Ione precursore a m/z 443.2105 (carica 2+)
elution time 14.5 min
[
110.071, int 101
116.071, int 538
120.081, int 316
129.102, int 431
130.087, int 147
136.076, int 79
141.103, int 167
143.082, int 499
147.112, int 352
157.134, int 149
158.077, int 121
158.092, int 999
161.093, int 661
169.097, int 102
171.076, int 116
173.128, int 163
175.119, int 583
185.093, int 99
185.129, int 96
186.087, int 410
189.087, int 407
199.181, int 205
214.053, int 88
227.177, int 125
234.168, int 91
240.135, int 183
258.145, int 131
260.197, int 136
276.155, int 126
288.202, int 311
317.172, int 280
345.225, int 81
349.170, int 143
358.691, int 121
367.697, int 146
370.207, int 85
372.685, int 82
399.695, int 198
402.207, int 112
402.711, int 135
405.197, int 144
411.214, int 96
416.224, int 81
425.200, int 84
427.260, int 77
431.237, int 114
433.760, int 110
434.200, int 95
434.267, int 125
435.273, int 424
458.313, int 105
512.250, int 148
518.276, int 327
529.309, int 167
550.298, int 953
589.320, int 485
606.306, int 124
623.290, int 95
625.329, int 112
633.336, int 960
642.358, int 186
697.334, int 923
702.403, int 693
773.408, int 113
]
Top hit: STM(ox)DFIR, 0.99
Modifications: oxidation on M3 | Chemical formula: C37H60N10O13S | Bonds covered: 6 of 6 | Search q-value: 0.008 | Organism: Homo sapiens | Observed mass: 884.406 Da
Fragment ions:
[
110.071, int 101 [unassigned]
116.071, int 538 [unassigned]
120.081, int 316 [imm(F)]
129.102, int 431 [unassigned]
130.087, int 147 [unassigned]
136.076, int 79 [unassigned]
141.103, int 167 [unassigned]
143.082, int 499 [unassigned]
147.112, int 352 [unassigned]
157.134, int 149 [unassigned]
158.077, int 121 [unassigned]
158.092, int 999 [y1-NH3]
161.093, int 661 [a2]
169.097, int 102 [unassigned]
171.076, int 116 [b2-H2O]
173.128, int 163 [unassigned]
175.119, int 583 [y1]
185.093, int 99 [unassigned]
185.129, int 96 [unassigned]
186.087, int 410 [unassigned]
189.087, int 407 [b2]
199.181, int 205 [unassigned]
214.053, int 88 [unassigned]
227.177, int 125 [unassigned]
234.168, int 91 [unassigned]
240.135, int 183 [unassigned]
258.145, int 131 [unassigned]
260.197, int 136 [unassigned]
276.155, int 126 [unassigned]
288.202, int 311 [y2]
317.172, int 280 [y5-CH4SO 2+]
345.225, int 81 [unassigned]
349.170, int 143 [y5 2+]
358.691, int 121 [unassigned]
367.697, int 146 [y6-CH4SO 2+]
370.207, int 85 [unassigned]
372.685, int 82 [unassigned]
399.695, int 198 [y6 2+]
402.207, int 112 [unassigned]
402.711, int 135 [unassigned]
405.197, int 144 [unassigned]
411.214, int 96 [p-CH4SO 2+]
416.224, int 81 [unassigned]
425.200, int 84 [unassigned]
427.260, int 77 [unassigned]
431.237, int 114 [unassigned]
433.760, int 110 [unassigned]
434.200, int 95 [p-H2O 2+]
434.267, int 125 [unassigned]
435.273, int 424 [y3]
458.313, int 105 [unassigned]
512.250, int 148 [unassigned]
518.276, int 327 [unassigned]
529.309, int 167 [unassigned]
550.298, int 953 [y4]
589.320, int 485 [unassigned]
606.306, int 124 [unassigned]
623.290, int 95 [unassigned]
625.329, int 112 [unassigned]
633.336, int 960 [y5-CH4SO]
642.358, int 186 [unassigned]
697.334, int 923 [y5]
702.403, int 693 [unassigned]
773.408, int 113 [unassigned]
]

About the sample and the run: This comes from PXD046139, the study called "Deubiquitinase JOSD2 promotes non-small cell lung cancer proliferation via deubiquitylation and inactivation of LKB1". The specimen is from Homo sapiens. The study asks how the deubiquitinase JOSD2 promotes non-small cell lung cancer growth, and it identifies LKB1 as a substrate whose kinase activity JOSD2 suppresses. The sample: material: cell lysate affinity pull-down. For digestion, trypsin was used. Spectra were acquired by HCD fragmentation; the instrument was Q Exactive Plus.